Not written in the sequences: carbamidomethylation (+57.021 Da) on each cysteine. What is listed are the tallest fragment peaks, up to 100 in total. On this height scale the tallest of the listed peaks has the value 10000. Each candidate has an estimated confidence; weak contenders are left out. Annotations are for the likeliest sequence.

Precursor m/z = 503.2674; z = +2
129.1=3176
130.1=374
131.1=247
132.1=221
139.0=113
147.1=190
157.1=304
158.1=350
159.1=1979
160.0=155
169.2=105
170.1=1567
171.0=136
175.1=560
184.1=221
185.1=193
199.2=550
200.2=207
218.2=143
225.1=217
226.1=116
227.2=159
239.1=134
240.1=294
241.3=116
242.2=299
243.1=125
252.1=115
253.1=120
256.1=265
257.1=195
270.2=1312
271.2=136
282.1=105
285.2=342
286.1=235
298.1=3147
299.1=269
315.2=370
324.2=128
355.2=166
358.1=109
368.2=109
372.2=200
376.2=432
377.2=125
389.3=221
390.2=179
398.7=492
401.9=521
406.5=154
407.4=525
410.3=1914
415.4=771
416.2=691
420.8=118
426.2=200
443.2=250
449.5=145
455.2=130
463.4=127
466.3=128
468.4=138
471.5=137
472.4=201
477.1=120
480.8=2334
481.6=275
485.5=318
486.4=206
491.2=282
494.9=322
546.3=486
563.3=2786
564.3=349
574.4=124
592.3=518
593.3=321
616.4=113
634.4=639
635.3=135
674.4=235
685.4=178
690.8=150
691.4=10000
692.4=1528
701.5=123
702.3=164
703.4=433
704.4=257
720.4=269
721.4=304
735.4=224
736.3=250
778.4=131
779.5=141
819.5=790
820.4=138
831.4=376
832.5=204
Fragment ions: 157.1 -> y1-H2O, 158.1 -> y1-NH3, 175.1 -> y1, 285.2 -> y2-H2O, 298.1 -> b2-NH3, 315.2 -> b2, 372.2 -> b3, 410.3 -> y7(2+), 443.2 -> b4, 546.3 -> y4-NH3, 563.3 -> y4, 564.3 -> y4 iso1, 634.4 -> y5, 635.3 -> y5 iso1, 674.4 -> y6-NH3, 691.4 -> y6, 692.4 -> y6 iso1, 703.4 -> b6, 704.4 -> b6 iso1, 819.5 -> y7, 820.4 -> y7 iso1, 831.4 -> b7, 832.5 -> b7 iso1
Candidate peptides:
* WKGAPYQR | secure, 99%
Modified residues: none; Chemical formula: C47H68N14O11; Explained intensity: 49%; Bonds covered: 6 of 7; Precursor neutral mass: 1004.520 Da

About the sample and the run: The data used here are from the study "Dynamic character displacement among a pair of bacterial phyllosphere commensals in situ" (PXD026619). Organisms in this study: Rhizobium sp. Leaf68 and Sphingomonas sp. Leaf257. The protease used was trypsin. Precursors were fragmented using HCD; instrument: Orbitrap Fusion. Fragments were measured at unit resolution, so match them within 0.5 m/z.